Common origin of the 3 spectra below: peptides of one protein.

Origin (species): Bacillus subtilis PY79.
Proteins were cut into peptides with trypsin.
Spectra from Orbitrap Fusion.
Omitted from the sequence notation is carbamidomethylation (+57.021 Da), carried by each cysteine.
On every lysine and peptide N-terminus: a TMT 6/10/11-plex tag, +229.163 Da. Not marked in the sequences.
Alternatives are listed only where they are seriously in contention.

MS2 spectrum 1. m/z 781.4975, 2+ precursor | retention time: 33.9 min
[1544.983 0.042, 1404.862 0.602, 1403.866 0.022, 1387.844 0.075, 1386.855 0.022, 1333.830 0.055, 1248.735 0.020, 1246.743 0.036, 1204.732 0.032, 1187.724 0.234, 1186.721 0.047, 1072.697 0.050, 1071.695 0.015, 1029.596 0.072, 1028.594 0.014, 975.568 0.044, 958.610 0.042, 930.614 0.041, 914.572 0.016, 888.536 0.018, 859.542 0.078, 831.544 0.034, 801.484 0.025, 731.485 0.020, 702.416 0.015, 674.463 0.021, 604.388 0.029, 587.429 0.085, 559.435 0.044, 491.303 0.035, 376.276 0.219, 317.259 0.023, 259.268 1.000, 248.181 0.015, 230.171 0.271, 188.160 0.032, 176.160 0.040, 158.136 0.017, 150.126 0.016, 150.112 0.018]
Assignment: KSGQVLDK
Confidence in the match: 99%
Other possibilities: none
Peak assignments:
[1544.983 0.042 = ?, 1404.862 0.602 = ?, 1403.866 0.022 = ?, 1387.844 0.075 = ?, 1386.855 0.022 = ?, 1333.830 0.055 = ?, 1248.735 0.020 = ?, 1246.743 0.036 = ?, 1204.732 0.032 = ?, 1187.724 0.234 = ?, 1186.721 0.047 = b(7), 1072.697 0.050 = ?, 1071.695 0.015 = b(6), 1029.596 0.072 = ?, 1028.594 0.014 = ?, 975.568 0.044 = y(7), 958.610 0.042 = b(5), 930.614 0.041 = a(5), 914.572 0.016 = ?, 888.536 0.018 = y(6), 859.542 0.078 = b(4), 831.544 0.034 = a(4), 801.484 0.025 = ?, 731.485 0.020 = b(3), 702.416 0.015 = ?, 674.463 0.021 = b(2), 604.388 0.029 = y(3), 587.429 0.085 = b(1), 559.435 0.044 = a(1), 491.303 0.035 = y(2), 376.276 0.219 = y(1), 317.259 0.023 = ?, 259.268 1.000 = ?, 248.181 0.015 = ?, 230.171 0.271 = cleaved tag, 188.160 0.032 = ?, 176.160 0.040 = ?, 158.136 0.017 = ?, 150.126 0.016 = ?, 150.112 0.018 = ?]

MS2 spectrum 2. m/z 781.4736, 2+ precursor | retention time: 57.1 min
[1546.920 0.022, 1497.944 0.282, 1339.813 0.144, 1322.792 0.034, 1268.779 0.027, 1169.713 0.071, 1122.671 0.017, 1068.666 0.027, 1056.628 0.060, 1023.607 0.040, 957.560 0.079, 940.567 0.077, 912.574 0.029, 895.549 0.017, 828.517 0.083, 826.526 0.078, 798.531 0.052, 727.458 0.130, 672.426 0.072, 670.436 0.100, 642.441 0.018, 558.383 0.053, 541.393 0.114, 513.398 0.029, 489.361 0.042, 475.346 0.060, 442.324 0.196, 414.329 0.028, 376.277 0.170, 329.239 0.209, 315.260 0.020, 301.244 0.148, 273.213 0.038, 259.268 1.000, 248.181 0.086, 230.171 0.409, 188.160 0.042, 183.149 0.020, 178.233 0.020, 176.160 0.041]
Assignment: VLVEGVNM(ox)VK
Confidence in the match: 99%
Other possibilities: none
Peak assignments:
[1546.920 0.022 = ?, 1497.944 0.282 = ?, 1339.813 0.144 = ?, 1322.792 0.034 = ?, 1268.779 0.027 = ?, 1169.713 0.071 = y(9)-64, 1122.671 0.017 = b(9)-64, 1068.666 0.027 = ?, 1056.628 0.060 = y(8)-64, 1023.607 0.040 = b(8)-64, 957.560 0.079 = y(7)-64, 940.567 0.077 = b(7), 912.574 0.029 = a(7), 895.549 0.017 = ?, 828.517 0.083 = y(6)-64, 826.526 0.078 = b(6), 798.531 0.052 = a(6), 727.458 0.130 = b(5), 672.426 0.072 = y(4)-64, 670.436 0.100 = b(4), 642.441 0.018 = a(4), 558.383 0.053 = y(3)-64, 541.393 0.114 = b(3), 513.398 0.029 = a(3), 489.361 0.042 = ?, 475.346 0.060 = y(2), 442.324 0.196 = b(2), 414.329 0.028 = a(2), 376.277 0.170 = y(1), 329.239 0.209 = b(1), 315.260 0.020 = ?, 301.244 0.148 = a(1), 273.213 0.038 = ?, 259.268 1.000 = ?, 248.181 0.086 = ?, 230.171 0.409 = cleaved tag, 188.160 0.042 = ?, 183.149 0.020 = ?, 178.233 0.020 = ?, 176.160 0.041 = ?]

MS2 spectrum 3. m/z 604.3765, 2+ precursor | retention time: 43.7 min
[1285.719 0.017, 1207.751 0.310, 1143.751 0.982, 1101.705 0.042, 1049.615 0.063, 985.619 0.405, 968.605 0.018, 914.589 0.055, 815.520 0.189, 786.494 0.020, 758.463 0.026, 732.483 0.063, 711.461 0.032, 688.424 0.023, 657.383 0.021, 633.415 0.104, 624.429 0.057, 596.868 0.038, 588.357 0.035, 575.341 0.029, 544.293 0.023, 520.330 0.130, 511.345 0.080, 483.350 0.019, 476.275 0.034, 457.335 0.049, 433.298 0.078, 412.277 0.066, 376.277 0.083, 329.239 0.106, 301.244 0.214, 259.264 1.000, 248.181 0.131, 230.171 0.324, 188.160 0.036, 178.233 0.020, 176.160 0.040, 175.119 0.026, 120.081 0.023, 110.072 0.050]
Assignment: VM(ox)VISGK
Confidence in the match: 99%
Other possibilities: none
Peak assignments:
[1285.719 0.017 = ?, 1207.751 0.310 = prec, 1143.751 0.982 = ?, 1101.705 0.042 = ?, 1049.615 0.063 = ?, 985.619 0.405 = ?, 968.605 0.018 = ?, 914.589 0.055 = ?, 815.520 0.189 = y(6)-64, 786.494 0.020 = ?, 758.463 0.026 = ?, 732.483 0.063 = y(5), 711.461 0.032 = b(5)-64, 688.424 0.023 = b(4), 657.383 0.021 = ?, 633.415 0.104 = y(4), 624.429 0.057 = b(4)-64, 596.868 0.038 = ?, 588.357 0.035 = ?, 575.341 0.029 = b(3), 544.293 0.023 = ?, 520.330 0.130 = y(3), 511.345 0.080 = b(3)-64, 483.350 0.019 = ?, 476.275 0.034 = b(2), 457.335 0.049 = ?, 433.298 0.078 = y(2), 412.277 0.066 = b(2)-64, 376.277 0.083 = y(1), 329.239 0.106 = b(1), 301.244 0.214 = a(1), 259.264 1.000 = ?, 248.181 0.131 = ?, 230.171 0.324 = cleaved tag, 188.160 0.036 = ?, 178.233 0.020 = ?, 176.160 0.040 = ?, 175.119 0.026 = ?, 120.081 0.023 = ?, 110.072 0.050 = ?]

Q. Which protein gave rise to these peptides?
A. Large ribosomal subunit protein uL24 (rplX, P0CI78).

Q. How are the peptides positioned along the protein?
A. VMVISGK (9-15), VLVEGVNMVK (33-42), KSGQVLDK (96-103).

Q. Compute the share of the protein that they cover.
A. 24% coverage, from 25 of 103 residues.